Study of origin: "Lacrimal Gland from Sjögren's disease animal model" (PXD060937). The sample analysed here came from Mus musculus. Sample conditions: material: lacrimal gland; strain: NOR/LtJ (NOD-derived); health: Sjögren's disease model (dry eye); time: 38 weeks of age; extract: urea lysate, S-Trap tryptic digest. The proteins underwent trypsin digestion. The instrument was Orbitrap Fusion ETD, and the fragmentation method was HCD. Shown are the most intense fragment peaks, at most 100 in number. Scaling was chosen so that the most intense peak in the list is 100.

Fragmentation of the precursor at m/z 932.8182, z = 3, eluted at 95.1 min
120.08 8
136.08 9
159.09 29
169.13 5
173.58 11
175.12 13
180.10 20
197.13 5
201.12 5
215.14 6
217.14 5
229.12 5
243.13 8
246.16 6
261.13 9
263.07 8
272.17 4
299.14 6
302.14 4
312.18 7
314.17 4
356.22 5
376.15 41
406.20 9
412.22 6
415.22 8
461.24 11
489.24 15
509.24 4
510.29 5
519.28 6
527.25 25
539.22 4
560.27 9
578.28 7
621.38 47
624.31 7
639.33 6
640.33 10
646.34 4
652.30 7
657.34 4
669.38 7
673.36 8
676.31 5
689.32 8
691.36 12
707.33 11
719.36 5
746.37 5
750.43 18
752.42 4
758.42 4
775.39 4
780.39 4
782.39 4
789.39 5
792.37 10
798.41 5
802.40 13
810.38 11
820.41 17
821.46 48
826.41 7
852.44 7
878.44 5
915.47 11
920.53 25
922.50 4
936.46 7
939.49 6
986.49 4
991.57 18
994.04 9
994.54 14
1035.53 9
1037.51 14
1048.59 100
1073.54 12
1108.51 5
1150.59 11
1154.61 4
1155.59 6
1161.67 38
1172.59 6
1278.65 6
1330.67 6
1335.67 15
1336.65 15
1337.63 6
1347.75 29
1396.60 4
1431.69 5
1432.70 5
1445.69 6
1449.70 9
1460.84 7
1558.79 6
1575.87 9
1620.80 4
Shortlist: {"LM(+15.99)DLYGTPSNIDIWLGAVAEPLVHR": "99%"}
Mods: oxidation on M2 | Elemental formula: C127H198N32O37S | Calculated mass: 2795.4316 Da | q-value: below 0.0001 | Protein's organism: Mus musculus
Peak annotations:
136.08 → Imm-Y
159.09 → Imm-W
175.12 → y1
197.13 → b2-CH4SO
201.12 → internal DL-CO
229.12 → internal DL
261.13 → b2
263.07 → internal M(+15.99)D
299.14 → internal PSN
312.18 → y2
376.15 → b3
412.22 → internal PSNI
461.24 → a4
489.24 → b4
527.25 → internal PSNID
539.22 → internal M(+15.99)DLY
621.38 → y5
624.31 → a5
640.33 → internal PSNIDI
652.30 → b5
746.37 → b7-CH4SO
750.43 → y6
810.38 → b7
821.46 → y7
920.53 → y8
991.57 → y9
994.04 → y18 2+
994.54 → y18 2+ isotope
1048.59 → y10
1108.51 → b10
1154.61 → y21 2+
1161.67 → y11
1347.75 → y12
1431.69 → b13-H2O
1432.70 → b13-H2O isotope
1449.70 → b13
1460.84 → y13
1575.87 → y14